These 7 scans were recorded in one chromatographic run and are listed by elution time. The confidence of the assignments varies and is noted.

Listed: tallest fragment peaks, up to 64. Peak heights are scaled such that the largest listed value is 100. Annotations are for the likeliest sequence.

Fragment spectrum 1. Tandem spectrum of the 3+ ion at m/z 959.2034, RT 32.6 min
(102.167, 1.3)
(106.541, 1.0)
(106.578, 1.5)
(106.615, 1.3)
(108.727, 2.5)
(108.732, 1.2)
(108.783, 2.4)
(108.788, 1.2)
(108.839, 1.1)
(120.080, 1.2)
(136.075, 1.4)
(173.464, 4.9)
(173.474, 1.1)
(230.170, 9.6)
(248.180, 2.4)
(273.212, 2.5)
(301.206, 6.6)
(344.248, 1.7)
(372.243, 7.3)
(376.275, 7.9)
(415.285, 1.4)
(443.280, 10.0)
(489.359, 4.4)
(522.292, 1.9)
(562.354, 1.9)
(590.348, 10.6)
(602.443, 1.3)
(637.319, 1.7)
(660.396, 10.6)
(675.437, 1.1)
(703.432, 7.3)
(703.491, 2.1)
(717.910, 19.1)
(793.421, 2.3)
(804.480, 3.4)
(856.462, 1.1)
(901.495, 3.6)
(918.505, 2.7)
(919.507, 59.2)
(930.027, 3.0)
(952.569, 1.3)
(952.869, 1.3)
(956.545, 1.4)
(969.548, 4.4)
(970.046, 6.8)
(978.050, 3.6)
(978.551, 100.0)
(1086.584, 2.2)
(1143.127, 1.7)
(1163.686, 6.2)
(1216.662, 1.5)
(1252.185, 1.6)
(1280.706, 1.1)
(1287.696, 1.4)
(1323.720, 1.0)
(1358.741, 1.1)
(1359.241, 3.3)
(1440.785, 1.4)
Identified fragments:
376.275: y1 +K[TMT6plex]
489.359: y2 +L
602.443: y3 +I
703.491: y4 +T
1163.686: y8
660.396: y9²⁺ +R
717.910: y10²⁺ +D
930.027: y14²⁺
978.551: y15²⁺ +P
1143.127: y18²⁺ +LTD
1216.662: y19²⁺ +F
1252.185: y20²⁺ +A
1287.696: y21²⁺ +A
301.206: b1 +[TMT6plex]-A
372.243: b2 +A
443.280: b3 +A
590.348: b4 +F
703.432: b5 +L
804.480: b6 +T
919.507: b7 +D
1440.785: b12
856.462: b14²⁺ +DR
969.548: y15-H2O²⁺
970.046: y15-NH3²⁺
901.495: b7-H2O
273.212: a1
344.248: a2
415.285: a3
562.354: a4
675.437: a5
952.869: prec-H2O³⁺
522.292: int. PPLVD
637.319: int. PPLVDD
120.080: F immonium
230.170: whole tag
Best candidate: [TMT6plex]-AAAFLTDPPLVDDRPSFETILK[TMT6plex] selected as M+1
Confidence: 99%
Protein's organism: Chaetomium thermophilum

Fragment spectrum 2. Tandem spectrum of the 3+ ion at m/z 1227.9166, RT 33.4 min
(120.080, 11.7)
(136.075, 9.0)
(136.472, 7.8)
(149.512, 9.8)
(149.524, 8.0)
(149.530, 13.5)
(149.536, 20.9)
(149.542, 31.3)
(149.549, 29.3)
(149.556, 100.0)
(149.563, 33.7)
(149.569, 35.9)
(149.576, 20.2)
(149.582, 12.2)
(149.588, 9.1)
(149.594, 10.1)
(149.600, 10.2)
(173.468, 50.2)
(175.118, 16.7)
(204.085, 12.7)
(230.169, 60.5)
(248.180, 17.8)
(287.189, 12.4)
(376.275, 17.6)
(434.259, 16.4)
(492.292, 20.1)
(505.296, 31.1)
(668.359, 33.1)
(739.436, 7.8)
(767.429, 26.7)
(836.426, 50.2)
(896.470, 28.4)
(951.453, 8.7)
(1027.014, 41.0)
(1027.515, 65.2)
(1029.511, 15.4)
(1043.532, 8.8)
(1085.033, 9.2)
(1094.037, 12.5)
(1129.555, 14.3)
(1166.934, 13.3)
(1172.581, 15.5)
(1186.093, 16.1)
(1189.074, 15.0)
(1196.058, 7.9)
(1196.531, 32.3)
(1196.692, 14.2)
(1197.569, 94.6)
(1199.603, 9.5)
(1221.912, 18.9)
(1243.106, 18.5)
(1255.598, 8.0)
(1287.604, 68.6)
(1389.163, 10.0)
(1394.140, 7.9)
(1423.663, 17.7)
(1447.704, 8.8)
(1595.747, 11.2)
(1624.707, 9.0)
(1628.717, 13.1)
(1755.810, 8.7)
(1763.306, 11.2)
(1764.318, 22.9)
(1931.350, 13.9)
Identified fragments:
175.118: y1 +R
492.292: y4 +LFG
836.426: y7 +QSE
951.453: y8 +D
1196.531: y10 +NM
1624.707: y14
1027.014: y16²⁺ +AK[TMT6plex]
1197.569: y19²⁺ +PED
287.189: b1 +[TMT6plex]-G
434.259: b2 +F
505.296: b3 +A
668.359: b4 +Y
767.429: b5 +V
896.470: b6 +E
1043.532: b7 +F
1172.581: b8 +E
1287.604: b9 +D
1628.717: b12 +PED
1243.106: b18²⁺
1189.074: y19-NH3²⁺
1085.033: b15-NH3²⁺
739.436: a5
1221.912: prec-NH3³⁺
120.080: F immonium
136.075: Y immonium
230.169: whole tag
1027.515: y16²⁺ isotope
Best candidate: [TMT6plex]-GFAYVEFEDPEDAK[TMT6plex]EAIDNMDQSELFGR selected as M+1
Confidence: 75%
Competing matches: something unlisted (prob. 25%)

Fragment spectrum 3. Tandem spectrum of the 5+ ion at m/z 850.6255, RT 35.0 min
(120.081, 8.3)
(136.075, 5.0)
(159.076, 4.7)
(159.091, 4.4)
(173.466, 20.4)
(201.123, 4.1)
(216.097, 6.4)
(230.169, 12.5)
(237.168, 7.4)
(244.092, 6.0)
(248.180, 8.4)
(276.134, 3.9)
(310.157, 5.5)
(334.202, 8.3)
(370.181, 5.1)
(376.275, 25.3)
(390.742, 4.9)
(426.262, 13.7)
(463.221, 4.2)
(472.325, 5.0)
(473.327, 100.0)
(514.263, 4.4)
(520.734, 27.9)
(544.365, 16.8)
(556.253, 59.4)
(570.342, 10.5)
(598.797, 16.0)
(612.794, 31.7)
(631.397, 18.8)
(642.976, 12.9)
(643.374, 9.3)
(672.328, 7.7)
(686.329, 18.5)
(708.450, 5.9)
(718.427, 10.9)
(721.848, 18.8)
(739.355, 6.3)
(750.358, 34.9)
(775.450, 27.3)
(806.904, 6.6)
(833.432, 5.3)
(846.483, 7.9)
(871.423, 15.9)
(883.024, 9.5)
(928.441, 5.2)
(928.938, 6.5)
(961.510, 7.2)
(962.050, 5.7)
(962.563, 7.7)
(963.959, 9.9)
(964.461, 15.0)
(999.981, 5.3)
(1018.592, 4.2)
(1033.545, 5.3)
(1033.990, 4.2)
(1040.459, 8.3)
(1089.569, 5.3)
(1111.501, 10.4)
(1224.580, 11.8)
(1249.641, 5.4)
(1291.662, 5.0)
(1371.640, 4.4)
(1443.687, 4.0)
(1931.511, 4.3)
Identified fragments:
376.275: y1 +K[TMT6plex]
473.327: y2 +P
237.168: y2²⁺
544.365: y3 +A
631.397: y4 +S
718.427: y5 +S
775.450: y6 +G
846.483: y7 +A
961.510: y8 +D
1089.569: y10 +GA
1291.662: y12 +TT
739.355: b4
370.181: b4²⁺
463.221: b5²⁺ +W
1040.459: b6 +D
520.734: b6²⁺
1111.501: b7 +A
556.253: b7²⁺
1224.580: b8 +I
612.794: b8²⁺
1371.640: b9 +F
686.329: b9²⁺
721.848: b10²⁺ +A
750.358: b11²⁺ +G
806.904: b12²⁺ +L
871.423: b13²⁺ +E
928.441: b14²⁺ +N
963.959: b15²⁺ +A
1033.990: b17-H2O²⁺
159.076: int. AS
201.123: int. TV
216.097: int. SQ
244.092: int. EN
276.134: int. FAG
120.081: F immonium
159.091: W immonium
230.169: whole tag
928.938: b14²⁺ isotope
964.461: b15²⁺ isotope
Best candidate: [TMT6plex]-EQHDWDAIFAGLENAASASQNLASTVTTGADAGSSAPK[TMT6plex] selected as M+2
Confidence: 95%
Protein's organism: Chaetomium thermophilum

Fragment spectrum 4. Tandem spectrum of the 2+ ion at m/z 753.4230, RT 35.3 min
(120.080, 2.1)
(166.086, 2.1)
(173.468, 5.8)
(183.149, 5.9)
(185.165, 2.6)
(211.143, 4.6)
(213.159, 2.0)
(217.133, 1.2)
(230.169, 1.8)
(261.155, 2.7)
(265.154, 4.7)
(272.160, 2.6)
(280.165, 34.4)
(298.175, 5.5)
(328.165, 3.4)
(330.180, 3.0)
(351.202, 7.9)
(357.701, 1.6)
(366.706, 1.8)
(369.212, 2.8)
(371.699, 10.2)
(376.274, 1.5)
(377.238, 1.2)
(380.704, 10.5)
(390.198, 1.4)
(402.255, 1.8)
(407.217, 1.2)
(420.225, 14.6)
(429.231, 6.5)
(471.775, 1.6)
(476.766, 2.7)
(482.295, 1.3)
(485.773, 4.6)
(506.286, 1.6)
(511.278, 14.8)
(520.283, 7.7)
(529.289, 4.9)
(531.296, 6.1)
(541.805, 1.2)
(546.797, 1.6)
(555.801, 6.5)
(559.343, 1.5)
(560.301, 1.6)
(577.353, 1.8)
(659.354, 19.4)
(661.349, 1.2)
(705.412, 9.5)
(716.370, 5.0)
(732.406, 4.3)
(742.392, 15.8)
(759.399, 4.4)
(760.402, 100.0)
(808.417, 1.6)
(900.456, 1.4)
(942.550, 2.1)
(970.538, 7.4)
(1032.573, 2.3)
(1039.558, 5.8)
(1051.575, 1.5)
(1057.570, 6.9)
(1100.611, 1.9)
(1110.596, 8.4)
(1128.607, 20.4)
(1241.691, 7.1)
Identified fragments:
166.086: y1 +F
265.154: y2 +V
402.255: b2 +[TMT6plex]-TA
531.296: b3 +E
659.354: b4 +Q
760.402: b5 +T
970.538: b7 +PL
1057.570: b8 +S
1128.607: b9 +A
1241.691: b10 +L
742.392: b5-H2O
1039.558: b8-H2O
1110.596: b9-H2O
732.406: a5
942.550: a7
1100.611: a9
183.149: int. PL-CO
185.165: int. LV-CO
211.143: int. PL
213.159: int. LV
272.160: int. LSA
280.165: int. PLS-H2O
298.175: int. PLS
369.212: int. PLSA
482.295: int. PLSAL
120.080: F immonium
230.169: whole tag
Best candidate: [TMT6plex]-TAEQTPLSALVF
Confidence: 99%
Protein's organism: Chaetomium thermophilum

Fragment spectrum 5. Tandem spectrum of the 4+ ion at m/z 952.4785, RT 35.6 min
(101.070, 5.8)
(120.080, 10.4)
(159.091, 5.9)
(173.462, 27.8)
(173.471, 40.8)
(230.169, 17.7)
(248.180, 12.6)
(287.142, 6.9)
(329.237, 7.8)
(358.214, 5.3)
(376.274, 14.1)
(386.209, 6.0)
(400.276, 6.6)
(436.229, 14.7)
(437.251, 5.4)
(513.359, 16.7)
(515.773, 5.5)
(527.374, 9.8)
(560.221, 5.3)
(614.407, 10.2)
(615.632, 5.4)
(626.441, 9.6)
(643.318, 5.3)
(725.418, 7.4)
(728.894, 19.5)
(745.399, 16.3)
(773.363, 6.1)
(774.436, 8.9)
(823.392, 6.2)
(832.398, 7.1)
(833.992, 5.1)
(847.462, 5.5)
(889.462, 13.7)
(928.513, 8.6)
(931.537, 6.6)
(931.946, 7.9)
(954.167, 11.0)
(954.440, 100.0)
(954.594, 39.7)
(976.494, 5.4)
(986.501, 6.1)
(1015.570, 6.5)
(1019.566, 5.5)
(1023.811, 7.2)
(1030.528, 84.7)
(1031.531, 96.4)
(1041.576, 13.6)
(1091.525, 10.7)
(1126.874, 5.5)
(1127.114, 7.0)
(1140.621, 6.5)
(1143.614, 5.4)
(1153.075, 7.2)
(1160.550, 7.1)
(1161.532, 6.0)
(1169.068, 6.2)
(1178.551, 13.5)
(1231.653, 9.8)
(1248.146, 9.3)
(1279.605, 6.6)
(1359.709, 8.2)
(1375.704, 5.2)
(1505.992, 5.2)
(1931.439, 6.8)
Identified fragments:
745.399: y7
1030.528: y10 +PST
515.773: y10²⁺
1143.614: y11 +L
329.237: b1 +[TMT6plex]-V
400.276: b2 +A
513.359: b3 +I
614.407: b4 +T
774.436: b5 +C[Carbamidomethyl]
889.462: b6 +D
976.494: b7 +S
1091.525: b8 +N[Deamidated]
1178.551: b9 +S
1160.550: b9-H2O
1161.532: b9-NH3
101.070: Q immonium
120.080: F immonium
230.169: whole tag
1031.531: y10 isotope
Best candidate: [TMT6plex]-VAITC[Carbamidomethyl]DSN[Deamidated]SVGNNVQALSQFLQSLPSTPASFPAR
Confidence: 90%
Protein's organism: Chaetomium thermophilum

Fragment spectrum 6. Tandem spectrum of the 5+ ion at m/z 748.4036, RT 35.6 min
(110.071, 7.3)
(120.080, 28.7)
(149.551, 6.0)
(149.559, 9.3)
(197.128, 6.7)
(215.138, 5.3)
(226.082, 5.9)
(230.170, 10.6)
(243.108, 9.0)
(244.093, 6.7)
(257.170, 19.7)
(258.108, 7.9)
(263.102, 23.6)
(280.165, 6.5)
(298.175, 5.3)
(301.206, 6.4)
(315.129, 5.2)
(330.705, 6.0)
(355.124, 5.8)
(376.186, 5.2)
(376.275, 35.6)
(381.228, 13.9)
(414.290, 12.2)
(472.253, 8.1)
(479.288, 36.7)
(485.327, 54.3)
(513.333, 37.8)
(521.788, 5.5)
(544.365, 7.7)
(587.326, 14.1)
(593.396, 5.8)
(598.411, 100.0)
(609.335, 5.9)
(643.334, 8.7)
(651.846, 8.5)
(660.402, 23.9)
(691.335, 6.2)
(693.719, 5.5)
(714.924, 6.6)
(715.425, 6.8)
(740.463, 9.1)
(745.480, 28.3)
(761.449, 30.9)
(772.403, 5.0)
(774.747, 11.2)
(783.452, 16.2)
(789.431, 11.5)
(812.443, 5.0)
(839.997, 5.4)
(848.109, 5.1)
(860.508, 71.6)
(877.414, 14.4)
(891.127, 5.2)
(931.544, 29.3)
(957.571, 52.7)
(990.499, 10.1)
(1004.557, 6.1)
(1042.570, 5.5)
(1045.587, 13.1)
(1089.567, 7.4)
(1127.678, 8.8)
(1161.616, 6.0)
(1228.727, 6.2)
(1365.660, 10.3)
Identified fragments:
376.275: y1 +K[TMT6plex]
513.333: y2 +H
257.170: y2²⁺
660.402: y3 +F
330.705: y3²⁺
761.449: y4 +T
381.228: y4²⁺
957.571: y6 +PV
479.288: y6²⁺
1127.678: y8 +GL
1228.727: y9 +T
714.924: y11²⁺ +SL
783.452: y12²⁺ +H
839.997: y13²⁺ +L
1004.557: y16²⁺ +AEE
693.719: y17³⁺ +A
1161.616: y20²⁺ +GDA
774.747: y20³⁺
812.443: y21³⁺ +L
301.206: b1 +[TMT6plex]-A
414.290: b2 +I
485.327: b3 +A
598.411: b4 +I
745.480: b5 +F
860.508: b6 +D
931.544: b7 +A
1045.587: b8 +N
197.128: int. PV
215.138: int. LT
243.108: int. NQ
244.093: int. GDA
258.108: int. QE
263.102: int. FD
280.165: int. PVT-H2O
298.175: int. PVT
315.129: int. GDAA
376.186: int. IFD
110.071: H immonium
120.080: F immonium
230.170: whole tag
715.425: y11²⁺ isotope
Best candidate: [TMT6plex]-AIAIFDANQELGDAAAEELHSLTGLPVTFHK[TMT6plex] selected as M+1
Confidence: 99%
Protein's organism: Chaetomium thermophilum

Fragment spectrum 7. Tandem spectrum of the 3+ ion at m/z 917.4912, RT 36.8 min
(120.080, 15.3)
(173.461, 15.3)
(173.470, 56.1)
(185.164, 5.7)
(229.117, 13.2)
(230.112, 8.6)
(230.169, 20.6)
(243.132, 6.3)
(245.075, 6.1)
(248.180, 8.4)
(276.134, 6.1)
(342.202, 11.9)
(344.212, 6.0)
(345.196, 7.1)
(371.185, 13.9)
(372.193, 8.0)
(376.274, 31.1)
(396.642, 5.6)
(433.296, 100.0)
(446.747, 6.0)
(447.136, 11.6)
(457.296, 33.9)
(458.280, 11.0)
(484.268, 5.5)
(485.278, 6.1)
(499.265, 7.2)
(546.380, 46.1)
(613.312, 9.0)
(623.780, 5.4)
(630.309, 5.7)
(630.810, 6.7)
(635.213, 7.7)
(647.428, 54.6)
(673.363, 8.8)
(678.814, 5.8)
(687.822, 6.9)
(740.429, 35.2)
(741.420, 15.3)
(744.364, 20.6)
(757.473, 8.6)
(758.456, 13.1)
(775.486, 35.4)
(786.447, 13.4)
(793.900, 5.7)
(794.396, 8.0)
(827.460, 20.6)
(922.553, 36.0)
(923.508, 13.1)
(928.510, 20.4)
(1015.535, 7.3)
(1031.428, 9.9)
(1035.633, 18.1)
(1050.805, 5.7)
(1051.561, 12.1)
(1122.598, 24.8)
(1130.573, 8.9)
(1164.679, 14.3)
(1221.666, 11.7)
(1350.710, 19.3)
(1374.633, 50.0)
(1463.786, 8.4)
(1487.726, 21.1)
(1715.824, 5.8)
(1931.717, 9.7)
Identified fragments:
376.274: y1 +K[TMT6plex]
433.296: y2 +G
546.380: y3 +I
647.428: y4 +T
775.486: y5 +Q
922.553: y6 +F
1035.633: y7 +L
1164.679: y8 +E
344.212: b1 +[TMT6plex]-N
457.296: b2 +L
740.429: b4 +PW
827.460: b5 +S
928.510: b6 +T
1015.535: b7 +S
1130.573: b8 +N[Deamidated]
1374.633: b10 +ED
1487.726: b11 +L
1715.824: b13 +VE
757.473: y5-H2O
758.456: y5-NH3
229.117: int. DL
230.112: int. QT
243.132: int. EL
245.075: int. N[Deamidated]E
276.134: int. FQ
342.202: int. LVE
447.136: int. SN[Deamidated]ED
120.080: F immonium
230.169: whole tag
Best candidate: [TMT6plex]-NLPWSTSN[Deamidated]EDLVELFQTIGK[TMT6plex]
Confidence: 99%
Protein's organism: Chaetomium thermophilum

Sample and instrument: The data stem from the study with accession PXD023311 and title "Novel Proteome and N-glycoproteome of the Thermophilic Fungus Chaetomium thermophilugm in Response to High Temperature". In terms of species, the sample is from Thermochaetoides thermophila. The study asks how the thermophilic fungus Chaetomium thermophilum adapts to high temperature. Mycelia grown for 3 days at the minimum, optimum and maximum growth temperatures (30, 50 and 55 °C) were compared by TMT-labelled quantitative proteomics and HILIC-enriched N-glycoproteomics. Experimental condition: strain: CGMCC 3.17990; material: mycelium; medium: CCM medium; time: 3 days growth; temperature: 30, 50 and 55 °C mixed in one TMT set; fraction: 6. The protease used was trypsin. The peptide ions were fragmented by HCD; the mass spectrometer was Q Exactive Plus.